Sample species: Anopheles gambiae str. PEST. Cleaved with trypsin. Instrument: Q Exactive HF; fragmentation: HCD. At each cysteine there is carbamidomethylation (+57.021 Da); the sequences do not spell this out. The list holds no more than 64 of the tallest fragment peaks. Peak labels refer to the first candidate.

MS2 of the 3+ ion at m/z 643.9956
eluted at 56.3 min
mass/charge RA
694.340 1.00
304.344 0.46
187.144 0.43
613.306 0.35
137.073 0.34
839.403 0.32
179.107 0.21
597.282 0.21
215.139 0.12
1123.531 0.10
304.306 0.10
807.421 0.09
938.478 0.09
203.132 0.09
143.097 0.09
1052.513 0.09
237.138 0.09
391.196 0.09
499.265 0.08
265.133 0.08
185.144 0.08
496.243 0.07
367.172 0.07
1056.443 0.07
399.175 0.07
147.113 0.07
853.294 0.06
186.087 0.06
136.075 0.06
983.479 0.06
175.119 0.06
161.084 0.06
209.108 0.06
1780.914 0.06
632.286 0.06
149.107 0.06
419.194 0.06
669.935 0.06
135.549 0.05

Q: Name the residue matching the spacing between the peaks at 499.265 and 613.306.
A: The distance between the peaks is 114.041, which fits the residue mass of asparagine (N), 114.043.

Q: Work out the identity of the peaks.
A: imm. Y 136.075, y1 147.113, int. NA 186.087, a2 187.144, b2 215.139, int. FHN 399.175, int. PTGY 419.194, y4 496.243, b4 499.265, y5 597.282, b5 613.306, y6 694.340, y7 807.421, b7 839.403, b8 938.478, b9 1052.513, b10 1123.531

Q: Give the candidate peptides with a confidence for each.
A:
#1 TLFHNPEVNALPTGYEK [0.99]

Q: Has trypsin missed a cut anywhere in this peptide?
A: No.

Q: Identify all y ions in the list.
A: y1, y4, y5, y6 and y7.

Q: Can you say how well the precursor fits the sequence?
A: The expected m/z is 643.9950, making the error +0.9 ppm.

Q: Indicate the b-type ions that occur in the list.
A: b2, b4, b5, b7, b8, b9 and b10.